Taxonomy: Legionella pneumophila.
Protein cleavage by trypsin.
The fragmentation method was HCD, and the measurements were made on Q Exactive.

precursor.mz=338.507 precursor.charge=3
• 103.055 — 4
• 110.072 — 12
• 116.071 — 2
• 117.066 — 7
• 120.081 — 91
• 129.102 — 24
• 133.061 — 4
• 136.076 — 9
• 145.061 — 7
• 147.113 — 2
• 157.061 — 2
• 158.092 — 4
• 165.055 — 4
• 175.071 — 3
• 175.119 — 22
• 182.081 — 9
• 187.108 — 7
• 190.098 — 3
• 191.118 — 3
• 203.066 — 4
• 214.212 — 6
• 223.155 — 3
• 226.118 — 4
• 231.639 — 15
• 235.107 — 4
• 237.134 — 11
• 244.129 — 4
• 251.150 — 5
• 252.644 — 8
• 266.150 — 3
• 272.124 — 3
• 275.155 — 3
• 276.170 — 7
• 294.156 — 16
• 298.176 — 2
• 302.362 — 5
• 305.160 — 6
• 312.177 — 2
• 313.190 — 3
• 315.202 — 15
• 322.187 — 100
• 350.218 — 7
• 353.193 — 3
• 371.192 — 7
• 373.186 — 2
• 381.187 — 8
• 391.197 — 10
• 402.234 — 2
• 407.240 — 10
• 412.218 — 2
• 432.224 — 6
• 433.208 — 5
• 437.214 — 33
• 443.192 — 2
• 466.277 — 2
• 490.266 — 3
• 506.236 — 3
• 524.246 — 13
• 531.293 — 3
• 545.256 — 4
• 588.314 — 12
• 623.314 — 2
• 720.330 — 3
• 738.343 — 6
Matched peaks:
mz,ion
175.119,y(1)
322.187,y(2)
437.214,y(3)
524.246,y(4)
623.314,y(5)
738.343,y(6)
276.170,b(2)
391.197,b(3)
490.266,b(4)
158.092,y(1)-NH3
305.160,y(2)-NH3
506.236,y(4)-H2O
720.330,y(6)-H2O
373.186,b(3)-H2O
175.071,internal-SD-CO
187.108,internal-VS
203.066,internal-SD
244.129,internal-KD
120.081,imm. F
Best candidate: FKDVSDFR [99%]
Calculated monoisotopic mass: 1012.4978 Da | Share of listed intensity explained: 54% | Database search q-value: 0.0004 | Source protein: Transcriptional repressor NrdR (nrdR, Q5ZXK5) | Location: 134-141 | Taxon: Legionella pneumophila | Precursor neutral mass: 1012.499 Da | Order taken from the database: F1-K2